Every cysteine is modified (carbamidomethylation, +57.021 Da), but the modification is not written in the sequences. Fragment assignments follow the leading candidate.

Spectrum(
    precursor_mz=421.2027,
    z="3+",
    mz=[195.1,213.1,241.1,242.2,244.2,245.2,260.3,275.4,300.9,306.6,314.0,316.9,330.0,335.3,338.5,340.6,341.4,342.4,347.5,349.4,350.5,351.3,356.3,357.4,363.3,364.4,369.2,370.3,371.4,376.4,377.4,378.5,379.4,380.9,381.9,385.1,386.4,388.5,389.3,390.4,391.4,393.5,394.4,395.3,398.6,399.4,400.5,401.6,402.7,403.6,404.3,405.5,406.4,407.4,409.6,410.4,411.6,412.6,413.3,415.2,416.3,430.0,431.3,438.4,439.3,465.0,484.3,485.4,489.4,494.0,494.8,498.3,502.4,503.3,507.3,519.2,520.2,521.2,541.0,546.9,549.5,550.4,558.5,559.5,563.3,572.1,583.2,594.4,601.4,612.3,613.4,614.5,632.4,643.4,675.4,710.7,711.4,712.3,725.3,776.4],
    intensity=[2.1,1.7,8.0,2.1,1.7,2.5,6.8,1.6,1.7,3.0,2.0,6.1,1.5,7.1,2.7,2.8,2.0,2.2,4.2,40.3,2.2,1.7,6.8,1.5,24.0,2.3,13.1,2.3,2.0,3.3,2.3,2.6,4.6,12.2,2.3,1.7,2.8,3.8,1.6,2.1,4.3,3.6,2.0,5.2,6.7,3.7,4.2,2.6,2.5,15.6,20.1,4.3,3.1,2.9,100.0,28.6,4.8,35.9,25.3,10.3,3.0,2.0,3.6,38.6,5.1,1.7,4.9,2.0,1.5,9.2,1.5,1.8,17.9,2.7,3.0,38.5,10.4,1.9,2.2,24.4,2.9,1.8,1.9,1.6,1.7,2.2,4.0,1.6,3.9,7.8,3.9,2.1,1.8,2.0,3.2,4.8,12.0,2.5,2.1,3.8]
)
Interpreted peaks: y3 at 404.3, y4 at 519.2, y6^2+ at 380.9, y7^2+ at 438.4, b8^2+ at 494.0, b2-H2O at 241.1, b3-H2O at 369.2, b6-H2O^2+ at 363.3, y8^2+ or b4 at 502.4, y3 iso1 at 405.5, y4 iso1 at 520.2
Peptide candidates:
#1 EEQDKIDQEK	0.99
Molecular formula: C51H84N14O23; Precursor error: +2.3 ppm; Intensity explained: 27%

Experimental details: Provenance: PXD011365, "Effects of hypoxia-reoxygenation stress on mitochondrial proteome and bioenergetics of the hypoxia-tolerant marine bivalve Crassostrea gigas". Source organism: Magallana gigas. Cleavage enzyme: trypsin. The fragment scans are low resolution (about ±0.5 m/z).